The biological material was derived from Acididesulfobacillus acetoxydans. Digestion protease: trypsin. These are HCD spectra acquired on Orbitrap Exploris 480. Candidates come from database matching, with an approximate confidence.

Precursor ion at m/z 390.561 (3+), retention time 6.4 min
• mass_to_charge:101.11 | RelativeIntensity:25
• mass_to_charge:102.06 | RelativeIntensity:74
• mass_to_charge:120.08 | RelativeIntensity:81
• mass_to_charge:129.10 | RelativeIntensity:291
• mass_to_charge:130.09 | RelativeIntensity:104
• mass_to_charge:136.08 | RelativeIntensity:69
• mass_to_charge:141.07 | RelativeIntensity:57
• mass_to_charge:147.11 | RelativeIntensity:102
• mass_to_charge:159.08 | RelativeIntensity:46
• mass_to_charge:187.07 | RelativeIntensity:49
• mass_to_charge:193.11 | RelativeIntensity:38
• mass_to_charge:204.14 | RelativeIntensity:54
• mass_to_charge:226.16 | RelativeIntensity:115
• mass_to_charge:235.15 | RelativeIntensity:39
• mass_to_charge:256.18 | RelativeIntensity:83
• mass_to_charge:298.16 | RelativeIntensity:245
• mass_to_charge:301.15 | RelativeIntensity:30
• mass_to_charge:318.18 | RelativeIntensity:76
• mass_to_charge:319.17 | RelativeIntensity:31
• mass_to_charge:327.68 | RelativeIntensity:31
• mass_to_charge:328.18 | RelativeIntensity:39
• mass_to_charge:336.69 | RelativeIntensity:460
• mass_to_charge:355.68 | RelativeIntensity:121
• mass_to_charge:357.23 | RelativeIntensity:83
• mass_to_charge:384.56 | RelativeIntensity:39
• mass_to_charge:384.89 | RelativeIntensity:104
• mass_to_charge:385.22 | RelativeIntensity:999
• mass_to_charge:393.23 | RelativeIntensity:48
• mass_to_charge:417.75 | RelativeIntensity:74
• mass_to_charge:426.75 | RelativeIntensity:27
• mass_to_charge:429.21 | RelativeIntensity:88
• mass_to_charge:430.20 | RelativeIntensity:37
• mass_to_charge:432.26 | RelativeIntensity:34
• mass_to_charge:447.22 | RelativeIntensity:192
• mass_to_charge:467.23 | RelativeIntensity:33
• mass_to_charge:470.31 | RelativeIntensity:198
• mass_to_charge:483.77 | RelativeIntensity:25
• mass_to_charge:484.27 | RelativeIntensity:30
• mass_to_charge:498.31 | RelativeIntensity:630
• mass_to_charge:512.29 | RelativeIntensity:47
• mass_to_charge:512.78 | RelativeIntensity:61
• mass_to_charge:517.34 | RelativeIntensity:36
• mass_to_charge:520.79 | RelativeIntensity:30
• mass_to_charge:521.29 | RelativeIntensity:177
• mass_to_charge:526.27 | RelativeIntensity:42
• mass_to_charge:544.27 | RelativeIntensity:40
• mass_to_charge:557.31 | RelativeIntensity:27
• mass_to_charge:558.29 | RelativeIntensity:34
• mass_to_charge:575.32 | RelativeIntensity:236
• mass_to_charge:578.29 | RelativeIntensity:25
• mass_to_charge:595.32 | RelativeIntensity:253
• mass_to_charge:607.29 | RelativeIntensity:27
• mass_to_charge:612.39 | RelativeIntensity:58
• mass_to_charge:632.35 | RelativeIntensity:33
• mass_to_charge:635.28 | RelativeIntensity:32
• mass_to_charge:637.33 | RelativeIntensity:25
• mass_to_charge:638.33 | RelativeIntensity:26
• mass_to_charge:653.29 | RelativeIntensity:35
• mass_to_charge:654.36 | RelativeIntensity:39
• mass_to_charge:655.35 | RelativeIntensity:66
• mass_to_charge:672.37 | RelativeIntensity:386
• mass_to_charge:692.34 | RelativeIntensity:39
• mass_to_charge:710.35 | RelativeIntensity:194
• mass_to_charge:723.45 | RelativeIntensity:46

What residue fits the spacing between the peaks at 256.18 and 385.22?
A gap of 129.04 fits glutamate (E), residue mass 129.04.

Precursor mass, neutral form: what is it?
With 1.00728 as the proton mass, (m/z − 1.00728) × 3 = 1168.661 Da.

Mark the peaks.
101.11	Imm-K
102.06	Imm-E
120.08	b2-NH3++
129.10	y1-H2O
130.09	y1-NH3
147.11	y1
193.11	b3++
204.14	y2
226.16	PK internal
256.18	b2
301.15	y3-NH3
318.18	y3
327.68	y6-H2O++
328.18	y6-NH3++
336.69	y6++
357.23	a3
384.56	parent-H2O+++
384.89	parent-NH3+++
385.22	b3
393.23	y7++
417.75	b7-H2O++
426.75	b7++
429.21	y4-H2O
447.22	y4
470.31	a4
483.77	b8++
484.27	b8++ 13C
498.31	b4
512.29	b9++
526.27	PKENG internal
557.31	y5-H2O
558.29	y5-NH3
575.32	y5
654.36	y6-H2O
655.35	y6-NH3
672.37	y6
723.45	b6

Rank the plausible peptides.
RVEIPKENGK
How sure: firm